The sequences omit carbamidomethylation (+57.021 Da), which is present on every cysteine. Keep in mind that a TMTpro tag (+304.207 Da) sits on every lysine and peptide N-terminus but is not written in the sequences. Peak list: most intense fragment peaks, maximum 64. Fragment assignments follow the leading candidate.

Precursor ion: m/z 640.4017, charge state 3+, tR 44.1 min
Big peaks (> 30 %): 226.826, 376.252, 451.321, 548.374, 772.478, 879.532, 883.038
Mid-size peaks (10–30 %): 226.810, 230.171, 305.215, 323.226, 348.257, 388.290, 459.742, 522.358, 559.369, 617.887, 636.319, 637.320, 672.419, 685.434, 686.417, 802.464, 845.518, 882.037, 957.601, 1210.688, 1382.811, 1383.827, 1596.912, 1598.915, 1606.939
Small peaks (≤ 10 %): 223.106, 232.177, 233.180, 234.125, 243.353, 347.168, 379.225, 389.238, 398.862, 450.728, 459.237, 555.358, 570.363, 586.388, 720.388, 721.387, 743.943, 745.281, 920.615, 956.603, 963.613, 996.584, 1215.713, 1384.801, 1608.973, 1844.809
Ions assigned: y1+ +K (451.321) | y2+ +P (548.374) | y3+ +H (685.434) | y4++ +K (559.369) | y8++ (772.478) | b1+ +A (376.252) | b3+ +PL (586.388) | b5+ +TD (802.464) | b6++ +K (617.887) | b7++ +H (686.417) | a1+ (348.257) | internal PLTDKH (996.584) | cleaved tag (305.215)
Peptide: APLTDKHPK - secure, 99%
Modifications: only the fixed ones | Molecular formula: C69[13C]21H150N16[15N]6O22 | Monoisotopic mass: 1918.1822 Da | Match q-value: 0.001 | Protein: Osmotically inducible protein OsmC (B9G79_12995, A0A1Z3NAB4) | Location: 74-82 | Taxon: Bdellovibrio bacteriovorus

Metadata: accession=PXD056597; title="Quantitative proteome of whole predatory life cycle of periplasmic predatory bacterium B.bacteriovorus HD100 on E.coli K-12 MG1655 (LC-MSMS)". The sample comes from Bdellovibrio bacteriovorus HD100. Conditions of this sample: strain: HD100 and K-12 MG1655; material: cell pellet; genotype: wild type; medium: Ca/HEPES buffer. The peptides come from proteins digested with trypsin. The experiment used Orbitrap Fusion Lumos as its mass spectrometer.